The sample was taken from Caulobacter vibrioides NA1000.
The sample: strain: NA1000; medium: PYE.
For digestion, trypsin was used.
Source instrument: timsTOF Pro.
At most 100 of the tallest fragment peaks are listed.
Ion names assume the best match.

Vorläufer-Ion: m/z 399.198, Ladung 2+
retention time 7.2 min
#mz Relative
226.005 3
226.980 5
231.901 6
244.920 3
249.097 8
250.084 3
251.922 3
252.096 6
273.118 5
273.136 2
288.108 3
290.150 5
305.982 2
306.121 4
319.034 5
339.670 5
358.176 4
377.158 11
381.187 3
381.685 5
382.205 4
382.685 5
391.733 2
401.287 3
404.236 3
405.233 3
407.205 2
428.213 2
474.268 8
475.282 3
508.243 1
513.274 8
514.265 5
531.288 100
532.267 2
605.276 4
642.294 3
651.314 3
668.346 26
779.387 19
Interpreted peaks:
290.150: y2 +DR
474.268: y4 +AL
531.288: y5 +G
668.346: y6 +H
508.243: b5
273.118: y2-NH3
513.274: y5-H2O
514.265: y5-NH3
651.314: y6-NH3
249.097: b2-H2O
306.121: b3-H2O
377.158: b4-H2O
605.276: b6-H2O
Likeliest peptide: EHGALDR [0.99]
Modifications: none
Formula: C32H52N12O12
Theoretical neutral mass: 796.3828 Da
Matched intensity: 64%
Cleavages seen: 4 of 6
From protein: TonB-dependent receptor (CCNA_01859, A0A0H3C8C8)
Location: 216-222